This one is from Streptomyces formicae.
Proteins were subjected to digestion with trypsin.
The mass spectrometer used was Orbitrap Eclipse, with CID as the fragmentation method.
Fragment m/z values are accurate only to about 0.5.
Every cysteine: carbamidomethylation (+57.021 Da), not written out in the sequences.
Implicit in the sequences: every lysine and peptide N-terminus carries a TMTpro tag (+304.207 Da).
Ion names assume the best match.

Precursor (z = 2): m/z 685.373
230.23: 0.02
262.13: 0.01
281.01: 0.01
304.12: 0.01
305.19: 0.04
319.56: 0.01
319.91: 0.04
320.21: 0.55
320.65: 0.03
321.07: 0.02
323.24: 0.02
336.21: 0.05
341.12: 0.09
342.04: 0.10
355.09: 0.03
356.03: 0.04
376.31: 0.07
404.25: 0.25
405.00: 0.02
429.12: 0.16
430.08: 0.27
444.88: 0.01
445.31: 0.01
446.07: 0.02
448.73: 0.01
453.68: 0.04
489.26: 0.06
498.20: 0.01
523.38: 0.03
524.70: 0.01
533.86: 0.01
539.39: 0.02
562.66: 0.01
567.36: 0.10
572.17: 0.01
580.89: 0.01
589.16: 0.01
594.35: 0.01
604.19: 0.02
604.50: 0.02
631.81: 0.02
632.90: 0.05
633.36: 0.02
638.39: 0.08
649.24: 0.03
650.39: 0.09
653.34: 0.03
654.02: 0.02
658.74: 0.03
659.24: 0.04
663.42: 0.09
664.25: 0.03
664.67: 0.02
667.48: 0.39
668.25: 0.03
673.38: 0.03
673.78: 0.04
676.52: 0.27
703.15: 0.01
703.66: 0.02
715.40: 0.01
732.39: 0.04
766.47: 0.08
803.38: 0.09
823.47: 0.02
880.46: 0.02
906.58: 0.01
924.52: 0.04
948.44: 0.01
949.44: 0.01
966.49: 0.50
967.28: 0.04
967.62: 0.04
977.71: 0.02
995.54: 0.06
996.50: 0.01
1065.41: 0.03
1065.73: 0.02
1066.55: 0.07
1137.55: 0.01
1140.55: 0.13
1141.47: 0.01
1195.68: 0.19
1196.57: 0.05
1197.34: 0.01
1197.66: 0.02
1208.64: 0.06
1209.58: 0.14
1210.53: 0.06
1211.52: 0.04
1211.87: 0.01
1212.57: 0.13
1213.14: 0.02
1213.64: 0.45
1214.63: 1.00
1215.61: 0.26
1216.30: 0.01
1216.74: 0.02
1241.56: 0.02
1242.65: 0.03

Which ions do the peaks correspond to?
y7: 732.39
y8: 803.38
y9: 966.49
b1: 404.25
b2: 567.36
b3: 638.39
b4: 766.47
b5: 823.47
b6: 924.52
b7: 995.54
b8: 1066.55
b9: 1195.68
y4-NH3: 429.12
a1: 376.31
precursor-H2O++: 676.52
b7 isotope: 996.50
b9 isotope: 1196.57

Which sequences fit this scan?
VYAQGTAAER (confidence 99%)

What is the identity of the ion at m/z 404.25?
The ion b1 accounts for m/z 404.25: the first residue (V), charge 1+.

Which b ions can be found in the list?
b1, b2, b3, b4, b5, b6, b7, b8 and b9.

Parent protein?
Sugar phosphate isomerase/epimerase (KY5_6936, A0A291QKF3), residues 93 to 102.

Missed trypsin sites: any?
The peptide contains none.